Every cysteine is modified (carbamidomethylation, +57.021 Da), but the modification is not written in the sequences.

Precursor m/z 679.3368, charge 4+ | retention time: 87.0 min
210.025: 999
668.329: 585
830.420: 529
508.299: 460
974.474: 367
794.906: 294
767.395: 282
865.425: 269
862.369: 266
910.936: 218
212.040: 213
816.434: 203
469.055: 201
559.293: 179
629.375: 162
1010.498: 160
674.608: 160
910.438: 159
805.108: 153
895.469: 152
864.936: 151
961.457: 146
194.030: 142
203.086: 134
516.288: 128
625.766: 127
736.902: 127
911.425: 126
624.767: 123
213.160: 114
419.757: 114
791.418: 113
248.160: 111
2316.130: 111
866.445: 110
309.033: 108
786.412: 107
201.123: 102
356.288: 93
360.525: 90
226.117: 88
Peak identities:
ion	m/z
y4	508.299
y5	668.329
y6	767.395
b15²⁺	794.906
b16²⁺	830.420
b17²⁺	910.438
b18²⁺	974.474
b17²⁺ 13C	910.936
Peptide: ALEEGRVREVFGSGTACQVCPVHR
How sure: 90%
Alternatives: none found
Modifications: only the fixed ones; Calculated monoisotopic mass: 2713.3177 Da; Bonds covered: 6 of 23; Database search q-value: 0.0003; Protein's organism: Homo sapiens; Order not shown by the fragments: A1-T15, P21-R24

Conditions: Species in the dataset: Homo sapiens and Mus musculus. Digestion protease: trypsin. The data come from Q Exactive.